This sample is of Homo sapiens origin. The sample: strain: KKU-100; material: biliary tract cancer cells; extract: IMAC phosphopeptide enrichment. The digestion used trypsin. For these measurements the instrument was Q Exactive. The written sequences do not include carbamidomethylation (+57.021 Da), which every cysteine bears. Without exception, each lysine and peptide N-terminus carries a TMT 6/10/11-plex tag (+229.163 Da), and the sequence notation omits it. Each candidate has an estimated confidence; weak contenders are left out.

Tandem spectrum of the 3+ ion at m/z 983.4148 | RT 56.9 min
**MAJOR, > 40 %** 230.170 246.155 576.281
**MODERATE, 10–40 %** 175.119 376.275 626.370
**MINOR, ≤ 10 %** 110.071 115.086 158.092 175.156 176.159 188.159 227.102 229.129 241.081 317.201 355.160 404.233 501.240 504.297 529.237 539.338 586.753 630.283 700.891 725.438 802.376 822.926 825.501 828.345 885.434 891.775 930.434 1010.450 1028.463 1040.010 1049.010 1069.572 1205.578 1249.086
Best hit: SSGDPEQIKEDS(+79.97)LS(+79.97)EES(+79.97)ADAR - 0.95
Modified residues: phosphorylation on S12, phosphorylation on S14 and phosphorylation on S17
Formula: C105[13C]8H187N28[15N]2O55P3
Monoisotopic mass: 2947.2180 Da
Error: +1.5 ppm
Explained intensity: 71%
Cleavages seen: 9 of 20
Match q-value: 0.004
Organism: Homo sapiens
Precursor neutral mass: 2947.223 Da
Fragment annotation: 576.281 b4 | 246.155 y2 | 230.170 cleaved tag | 175.119 y1 | 317.201 b1 | 802.376 b6 | 822.926 b11^2 | 930.434 b7 | 158.092 y1-NH3 | 501.240 y5-H3PO4 | 229.129 y2-NH3 | 630.283 y6-H3PO4 | 355.160 int PEQ | 227.102 int PE | 825.501 int PEQIK | 700.891 b9^2 | 404.233 b2